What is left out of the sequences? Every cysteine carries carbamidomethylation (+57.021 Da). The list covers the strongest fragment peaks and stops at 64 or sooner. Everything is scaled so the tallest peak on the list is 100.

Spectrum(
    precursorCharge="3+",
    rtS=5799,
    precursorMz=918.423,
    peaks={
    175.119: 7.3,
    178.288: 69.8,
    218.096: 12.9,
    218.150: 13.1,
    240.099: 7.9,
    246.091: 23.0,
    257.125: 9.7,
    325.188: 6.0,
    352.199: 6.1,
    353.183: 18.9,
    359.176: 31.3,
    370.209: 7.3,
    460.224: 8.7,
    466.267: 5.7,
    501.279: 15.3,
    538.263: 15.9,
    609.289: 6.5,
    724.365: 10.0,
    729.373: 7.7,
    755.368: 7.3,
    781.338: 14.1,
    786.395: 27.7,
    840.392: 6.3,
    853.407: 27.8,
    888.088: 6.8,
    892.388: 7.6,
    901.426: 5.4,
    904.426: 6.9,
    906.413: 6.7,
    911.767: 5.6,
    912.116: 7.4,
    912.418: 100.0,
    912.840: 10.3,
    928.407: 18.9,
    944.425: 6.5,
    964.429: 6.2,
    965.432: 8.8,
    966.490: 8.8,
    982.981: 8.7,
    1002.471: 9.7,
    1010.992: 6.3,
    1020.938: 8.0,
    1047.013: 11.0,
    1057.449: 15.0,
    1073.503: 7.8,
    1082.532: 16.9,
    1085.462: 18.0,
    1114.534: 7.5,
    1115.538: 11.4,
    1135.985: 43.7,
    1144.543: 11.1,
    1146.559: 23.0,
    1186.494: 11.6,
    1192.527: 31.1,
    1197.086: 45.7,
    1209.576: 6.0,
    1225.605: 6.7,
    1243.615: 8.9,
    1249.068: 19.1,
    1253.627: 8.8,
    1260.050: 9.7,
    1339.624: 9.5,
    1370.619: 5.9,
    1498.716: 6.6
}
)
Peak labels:
y2	218.150
y5	609.289
y7	781.338
y8	928.407
y9	1057.449
y10	1186.494
y12	1370.619
y15^2	892.388
y17^2	1020.938
y18^2	1085.462
y19^2	1135.985
y20^2	1192.527
y21^2	1249.068
b2	257.125
b3	370.209
b2-NH3	240.099
b3-H2O	352.199
b3-NH3	353.183
b4-NH3	466.267
b9-H2O	1115.538
precursor-H2O^3	912.418
Match: QQILTEEQYLDALEEFGDEFDAK with a sodium ion in place of a proton (+21.982 Da) (unlocalised)
P(correct): 90%
Close rivals: none
Protein: DNA-directed RNA polymerase subunit beta' (rpoC, P0A8T8)
Protein positions: 157-179
Taxon: Escherichia coli
Precursor neutral mass: 2752.247 Da

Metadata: Species: Escherichia coli. Whole-cell cross-linking of E. coli, RpoB pull-down, digestion, peptide size-exclusion chromatography fractionation; LC-MS/MS on Orbitrap Fusion Lumos. Recorded for this sample: fraction: peptide SEC fraction 7. Proteins were proteolysed with trypsin. Acquisition details: instrument Orbitrap Fusion Lumos, fragmentation HCD.